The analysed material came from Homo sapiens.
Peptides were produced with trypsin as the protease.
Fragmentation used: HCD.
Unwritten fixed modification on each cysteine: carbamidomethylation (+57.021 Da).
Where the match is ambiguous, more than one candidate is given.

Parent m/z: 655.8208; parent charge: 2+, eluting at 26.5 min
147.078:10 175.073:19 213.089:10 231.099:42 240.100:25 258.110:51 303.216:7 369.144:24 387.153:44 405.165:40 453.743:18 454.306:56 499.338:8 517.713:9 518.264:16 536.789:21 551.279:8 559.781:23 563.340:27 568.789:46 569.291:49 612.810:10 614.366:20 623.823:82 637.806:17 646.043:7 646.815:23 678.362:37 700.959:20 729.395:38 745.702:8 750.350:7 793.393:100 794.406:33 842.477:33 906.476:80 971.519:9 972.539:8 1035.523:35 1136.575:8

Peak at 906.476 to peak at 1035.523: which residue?
A difference of 129.047 is observed; it matches glutamate (E), residue mass 129.043.

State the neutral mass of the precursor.
The value is 1309.627 Da, the product of (m/z − 1.00728) and 2.

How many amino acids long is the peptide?
Peptide length = 11 residues.

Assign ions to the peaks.
303.216 [y2 +RK], 563.340 [y4 +M(ox)L], 678.362 [y5 +D], 793.393 [y6 +D], 906.476 [y7 +I], 453.743 [y7++], 1035.523 [y8 +E], 518.264 [y8++], 1136.575 [y9 +T], 568.789 [y9++], 175.073 [b2 +SS], 405.165 [b4 +TE], 499.338 [y4-CH4SO], 614.366 [y5-CH4SO], 729.395 [y6-CH4SO], 842.477 [y7-CH4SO], 971.519 [y8-CH4SO], 536.789 [y9-CH4SO++], 559.781 [y9-H2O++], 258.110 [b3-H2O], 387.153 [b4-H2O], 147.078 [a2], 623.823 [precursor-CH4SO++], 646.815 [precursor-H2O++], 213.089 [internal TE-H2O], 231.099 [internal TE], 569.291 [y9++ isotope]

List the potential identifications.
* SSTEIDDM(ox)LRK, confident

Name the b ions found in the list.
b2 and b4.

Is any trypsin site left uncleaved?
1 (after R10).

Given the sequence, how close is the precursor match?
The m/z calculates to 655.8165, so the error is +6.6 ppm.

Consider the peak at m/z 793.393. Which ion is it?
m/z 793.393 represents y6, namely the last 6 residues (DDMLRK), charge 1+.